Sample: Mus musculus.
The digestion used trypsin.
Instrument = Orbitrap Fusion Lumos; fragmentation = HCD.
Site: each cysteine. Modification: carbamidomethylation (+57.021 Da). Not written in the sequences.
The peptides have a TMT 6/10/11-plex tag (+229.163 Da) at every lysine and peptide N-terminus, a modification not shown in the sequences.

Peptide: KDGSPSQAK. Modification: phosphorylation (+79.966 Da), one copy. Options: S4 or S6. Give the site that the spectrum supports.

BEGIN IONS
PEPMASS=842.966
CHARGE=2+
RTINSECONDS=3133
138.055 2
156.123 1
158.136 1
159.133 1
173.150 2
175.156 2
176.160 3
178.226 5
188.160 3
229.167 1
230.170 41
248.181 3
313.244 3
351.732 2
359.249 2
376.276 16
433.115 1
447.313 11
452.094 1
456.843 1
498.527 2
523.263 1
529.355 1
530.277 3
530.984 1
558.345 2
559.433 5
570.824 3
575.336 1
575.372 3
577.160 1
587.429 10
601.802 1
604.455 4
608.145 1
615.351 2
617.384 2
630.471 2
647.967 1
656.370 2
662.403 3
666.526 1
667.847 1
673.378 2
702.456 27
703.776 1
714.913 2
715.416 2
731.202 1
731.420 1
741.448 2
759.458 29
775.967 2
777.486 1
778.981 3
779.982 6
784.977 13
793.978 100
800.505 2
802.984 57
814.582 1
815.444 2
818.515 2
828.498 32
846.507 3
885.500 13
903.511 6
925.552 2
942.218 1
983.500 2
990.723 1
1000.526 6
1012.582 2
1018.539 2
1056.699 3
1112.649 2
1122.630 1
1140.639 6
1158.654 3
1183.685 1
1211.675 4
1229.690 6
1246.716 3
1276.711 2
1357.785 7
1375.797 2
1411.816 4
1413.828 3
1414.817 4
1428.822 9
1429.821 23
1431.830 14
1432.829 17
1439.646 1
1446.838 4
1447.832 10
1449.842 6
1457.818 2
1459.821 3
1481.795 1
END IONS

The modification sits at S4, so the peptide is KDGS[Phospho]PSQAK. Looking at y(4) at 662.403 and y(5) at 759.458, the match is with S4, not with S6.

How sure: almost certain
Assignments: 230.170 whole tag, 359.249 y(1)-17, 376.276 y(1), 447.313 y(2), 558.345 y(3)-17, 559.433 a(1), 570.824 b(7)-98^2, 575.372 y(3), 587.429 b(1), 662.403 y(4), 702.456 b(2), 741.448 y(5)-18, 759.458 y(5), 793.978 p-98^2, 828.498 b(4)-98, 885.500 y(7)-98, 925.552 b(5)-98, 1000.526 y(8)-98, 1012.582 b(6)-98, 1140.639 b(7)-98, 1211.675 b(8)-98